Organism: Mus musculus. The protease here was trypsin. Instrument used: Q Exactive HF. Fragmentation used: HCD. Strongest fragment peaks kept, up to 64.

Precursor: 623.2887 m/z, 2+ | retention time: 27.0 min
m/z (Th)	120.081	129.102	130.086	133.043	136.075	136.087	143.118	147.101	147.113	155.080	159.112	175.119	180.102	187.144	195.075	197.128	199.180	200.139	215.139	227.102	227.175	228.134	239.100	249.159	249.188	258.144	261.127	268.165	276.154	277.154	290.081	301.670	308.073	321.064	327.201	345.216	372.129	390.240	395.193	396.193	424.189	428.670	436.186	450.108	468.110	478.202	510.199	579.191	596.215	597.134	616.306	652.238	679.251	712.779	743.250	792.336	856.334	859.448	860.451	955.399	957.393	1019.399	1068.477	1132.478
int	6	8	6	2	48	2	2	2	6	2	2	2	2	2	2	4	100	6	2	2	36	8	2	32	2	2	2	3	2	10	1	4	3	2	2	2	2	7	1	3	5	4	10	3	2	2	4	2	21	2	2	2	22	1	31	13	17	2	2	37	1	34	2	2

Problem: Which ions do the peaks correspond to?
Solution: 147.113 y1 +K, 276.154 y2 +E, 436.186 y3 +C[Carbamidomethyl], 596.215 y4 +C[Carbamidomethyl], 743.250 y5 +M[Oxidation], 372.129 y5^2, 856.334 y6 +I, 428.670 y6^2, 1019.399 y7 +Y, 510.199 y7^2, 1132.478 y8 +I, 227.175 b2 +LI, 390.240 b3 +Y, 129.102 y1-H2O, 130.086 y1-NH3, 258.144 y2-H2O, 579.191 y4-NH3, 679.251 y5-CH4SO, 792.336 y6-CH4SO, 955.399 y7-CH4SO, 478.202 y7-CH4SO^2, 1068.477 y8-CH4SO, 199.180 a2, 249.159 int. IY-CO, 261.127 int. IM[Oxidation], 277.154 int. IY, 290.081 int. C[Carbamidomethyl]E, 308.073 int. M[Oxidation]C[Carbamidomethyl], 424.189 int. YIM[Oxidation], 450.108 int. C[Carbamidomethyl]C[Carbamidomethyl]E, 133.043 imm. C(cam), 136.075 imm. Y

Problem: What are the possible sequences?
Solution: {"LIYIM[Oxidation]C[Carbamidomethyl]C[Carbamidomethyl]EK": "99%"}

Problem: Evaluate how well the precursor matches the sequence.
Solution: Referenced to the computed m/z of 623.2874, the error is +2.0 ppm.

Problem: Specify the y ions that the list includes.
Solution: y1, y2, y3, y4, y5, y6, y7 and y8.

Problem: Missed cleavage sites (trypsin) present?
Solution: Missed cleavages: none.